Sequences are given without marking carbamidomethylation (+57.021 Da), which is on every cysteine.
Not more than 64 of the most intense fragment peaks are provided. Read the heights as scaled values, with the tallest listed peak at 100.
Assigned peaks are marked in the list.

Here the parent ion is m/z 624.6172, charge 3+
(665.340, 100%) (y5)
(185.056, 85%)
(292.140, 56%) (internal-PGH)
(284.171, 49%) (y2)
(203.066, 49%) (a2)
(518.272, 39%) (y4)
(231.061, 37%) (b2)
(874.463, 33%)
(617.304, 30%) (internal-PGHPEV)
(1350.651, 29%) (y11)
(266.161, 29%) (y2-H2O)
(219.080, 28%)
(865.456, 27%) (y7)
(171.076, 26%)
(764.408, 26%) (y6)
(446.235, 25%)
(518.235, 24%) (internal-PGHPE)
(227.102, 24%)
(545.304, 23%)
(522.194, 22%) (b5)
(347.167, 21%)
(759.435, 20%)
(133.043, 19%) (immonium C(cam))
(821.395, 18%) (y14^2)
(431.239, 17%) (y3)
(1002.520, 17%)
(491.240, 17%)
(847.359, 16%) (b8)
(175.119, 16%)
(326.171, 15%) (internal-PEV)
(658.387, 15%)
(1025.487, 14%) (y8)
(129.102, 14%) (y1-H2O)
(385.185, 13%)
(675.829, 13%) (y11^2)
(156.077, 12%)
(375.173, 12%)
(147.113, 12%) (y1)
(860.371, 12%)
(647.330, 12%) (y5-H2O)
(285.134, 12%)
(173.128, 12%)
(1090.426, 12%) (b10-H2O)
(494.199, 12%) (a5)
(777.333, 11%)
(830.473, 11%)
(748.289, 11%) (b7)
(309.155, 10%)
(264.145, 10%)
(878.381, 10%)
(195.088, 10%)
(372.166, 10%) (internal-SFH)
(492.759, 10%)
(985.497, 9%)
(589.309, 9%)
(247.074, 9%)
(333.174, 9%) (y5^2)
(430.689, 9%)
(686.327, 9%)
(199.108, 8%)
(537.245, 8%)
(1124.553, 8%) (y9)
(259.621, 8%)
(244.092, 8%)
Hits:
1. DDPGHPEVCTVFSFHK	99%
Modified residues: only the fixed ones
Molecular formula: C83H118N22O26S
Backbone bonds with an ion: 11 of 15
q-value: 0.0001
Taxon: Acetivibrio thermocellus
Order taken from the database: P3-H5, P6-E7

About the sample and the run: Experimental condition: organism: SEM1b microbial consortium (Ruminiclostridium thermocellum, Coprothermobacter proteolyticus, Methanothermobacter thermautotrophicus and others); material: cells from culture; medium: spruce cellulose medium; time: 13 h. Protein cleavage by trypsin. Tandem mass spectra were obtained on Q Exactive by means of HCD fragmentation.